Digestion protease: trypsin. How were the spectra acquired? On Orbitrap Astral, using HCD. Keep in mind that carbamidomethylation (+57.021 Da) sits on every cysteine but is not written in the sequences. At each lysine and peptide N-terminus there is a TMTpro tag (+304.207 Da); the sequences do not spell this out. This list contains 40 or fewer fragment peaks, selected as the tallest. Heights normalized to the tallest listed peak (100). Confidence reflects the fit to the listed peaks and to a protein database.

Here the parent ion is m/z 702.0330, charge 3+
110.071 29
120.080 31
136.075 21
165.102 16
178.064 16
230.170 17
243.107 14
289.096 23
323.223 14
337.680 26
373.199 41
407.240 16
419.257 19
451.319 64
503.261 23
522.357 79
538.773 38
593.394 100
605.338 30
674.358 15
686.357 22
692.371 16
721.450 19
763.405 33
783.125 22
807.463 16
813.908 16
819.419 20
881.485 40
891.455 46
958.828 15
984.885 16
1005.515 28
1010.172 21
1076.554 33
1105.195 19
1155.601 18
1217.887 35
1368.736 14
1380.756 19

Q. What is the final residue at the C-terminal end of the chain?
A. Residue: lysine (K).

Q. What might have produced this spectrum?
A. NWSAAGNAFCQAAK
Certainty: 99%

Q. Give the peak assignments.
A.
m/z 593.394: y3
m/z 522.357: y2
m/z 451.319: y1
m/z 891.455: b6
m/z 881.485: y5
m/z 763.405: b4
m/z 1076.554: b8
m/z 120.080: imm F
m/z 605.338: b2
m/z 1005.515: b7
m/z 289.096: internal CQ
m/z 419.257: b1
m/z 721.450: y4
m/z 692.371: b3
m/z 674.358: b3-H2O
m/z 243.107: internal AGN

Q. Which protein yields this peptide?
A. Beta-soluble NSF attachment protein (NAPB, Q9H115), residues 57 to 70.

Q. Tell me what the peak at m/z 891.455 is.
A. m/z 891.455 is identified as b6, representing the first 6 residues (NWSAAG), charge 1+.

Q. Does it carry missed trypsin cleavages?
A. No.

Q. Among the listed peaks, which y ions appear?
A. y1, y2, y3, y4 and y5.